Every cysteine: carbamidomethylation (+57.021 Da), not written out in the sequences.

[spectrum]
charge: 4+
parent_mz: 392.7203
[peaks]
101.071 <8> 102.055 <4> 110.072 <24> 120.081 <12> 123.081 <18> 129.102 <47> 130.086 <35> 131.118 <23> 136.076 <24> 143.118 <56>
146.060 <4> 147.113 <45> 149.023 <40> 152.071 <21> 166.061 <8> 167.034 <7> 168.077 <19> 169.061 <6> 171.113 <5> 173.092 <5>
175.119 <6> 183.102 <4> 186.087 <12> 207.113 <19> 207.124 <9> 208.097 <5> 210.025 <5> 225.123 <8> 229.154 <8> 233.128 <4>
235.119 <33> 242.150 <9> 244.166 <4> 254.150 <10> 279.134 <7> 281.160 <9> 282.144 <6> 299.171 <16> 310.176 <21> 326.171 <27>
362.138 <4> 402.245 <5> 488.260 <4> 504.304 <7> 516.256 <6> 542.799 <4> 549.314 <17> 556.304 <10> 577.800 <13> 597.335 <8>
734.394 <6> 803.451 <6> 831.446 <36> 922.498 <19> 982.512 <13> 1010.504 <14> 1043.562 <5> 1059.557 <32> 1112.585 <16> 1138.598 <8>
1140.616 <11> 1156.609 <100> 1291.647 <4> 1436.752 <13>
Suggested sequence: IQGIPHLRP(+15.99)TEYK, 0.55; else IQGIPH(+15.99)LRPTEYK, 0.05; else IQGIP(+15.99)HLRPTEYK, 0.05; else something else, 0.35
Measured neutral mass: 1566.852 Da
Interpreted peaks (first sequence):
  147.113 y1+
  310.176 y2+
  922.498 y7+
  1059.557 y8+
  1156.609 y9+
  242.150 b2+
  299.171 b3+
  129.102 y1-H2O+
  130.086 y1-NH3+
  1138.598 y9-H2O+
  1436.752 y12-H2O+
  225.123 b2-NH3+
  281.160 b3-H2O+
  282.144 b3-NH3+
  504.304 internal PHLR
  101.071 imm Q
  102.055 imm E
  110.072 imm H
  136.076 imm Y

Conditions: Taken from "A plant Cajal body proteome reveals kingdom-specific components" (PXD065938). Organism(s): Nicotiana benthamiana. Experimental condition: material: leaf; extract: streptavidin-enriched biotinylated proteins; treatment: biotin labelling; method: Q Exactive HF, top7; pooled peak list. The digest was prepared with trypsin. Where isotope peaks gave a fragment's charge, it was converted to its singly charged m/z.